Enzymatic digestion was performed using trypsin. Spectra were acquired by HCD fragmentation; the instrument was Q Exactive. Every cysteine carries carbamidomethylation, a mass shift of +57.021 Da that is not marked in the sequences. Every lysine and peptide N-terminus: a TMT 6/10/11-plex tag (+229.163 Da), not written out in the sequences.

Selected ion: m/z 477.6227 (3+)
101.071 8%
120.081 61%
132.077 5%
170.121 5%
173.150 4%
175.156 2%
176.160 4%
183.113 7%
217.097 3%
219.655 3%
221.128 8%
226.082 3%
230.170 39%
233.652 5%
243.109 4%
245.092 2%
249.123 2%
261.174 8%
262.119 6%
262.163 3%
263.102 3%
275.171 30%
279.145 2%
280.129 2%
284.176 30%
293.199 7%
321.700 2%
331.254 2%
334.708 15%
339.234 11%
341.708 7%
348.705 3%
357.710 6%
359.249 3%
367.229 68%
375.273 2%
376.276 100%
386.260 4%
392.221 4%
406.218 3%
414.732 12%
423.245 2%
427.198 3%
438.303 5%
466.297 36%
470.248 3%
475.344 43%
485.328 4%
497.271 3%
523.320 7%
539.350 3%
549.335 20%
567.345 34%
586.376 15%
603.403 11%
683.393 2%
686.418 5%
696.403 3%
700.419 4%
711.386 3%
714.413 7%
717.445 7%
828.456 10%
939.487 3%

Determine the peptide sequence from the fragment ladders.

The precursor ion at m/z 477.6227 carries charge 3+, so its neutral mass is 1429.846 Da.

y series (read from the C-terminus; start 19.018, water plus a proton):
y1 376.276: +357.258 = K(+229.16)
y2 475.344: +99.068 = V
y3 603.403: +128.059 = Q
y4 717.445: +114.042 = N
Intact peptide (MH+) less the final y ion: 713.41 = a gap (residues unknown)

b ions, from the N-terminus, starting at a proton (1.007):
b1 367.229: +366.222 = H with the terminal +229.16
b2 466.297: +99.068 = V
b3 567.345: +101.048 = T
b4 714.413: +147.068 = F
b5 828.456: +114.043 = N
Whole peptide (MH+, less water) minus the last b ion: 584.39 = a gap (residues unknown)

HVTFNQVK, calculated mass 1429.845 Da, is the peptide that was matched.

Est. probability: 99%
Explained peaks:
ion	m/z
y1+	376.28
y2+	475.34
y3+	603.40
y4+	717.45
b1+	367.23
b2+	466.30
b2++	233.65
b3+	567.35
b3++	284.18
b4+	714.41
b4++	357.71
b5+	828.46
b5++	414.73
y1-NH3+	359.25
y3-NH3+	586.38
y4-NH3+	700.42
b3-H2O+	549.34
b3-H2O++	275.17
b4-H2O+	696.40
b4-H2O++	348.71
b5-NH3++	406.22
b6-NH3+	939.49
b6-NH3++	470.25
a1+	339.23
a2+	438.30
a3+	539.35
a4+	686.42
internal TF-CO	221.13
internal NQ	243.11
internal TF	249.12
internal FN	262.12
imm Q	101.07
imm F	120.08
cleaved tag	230.17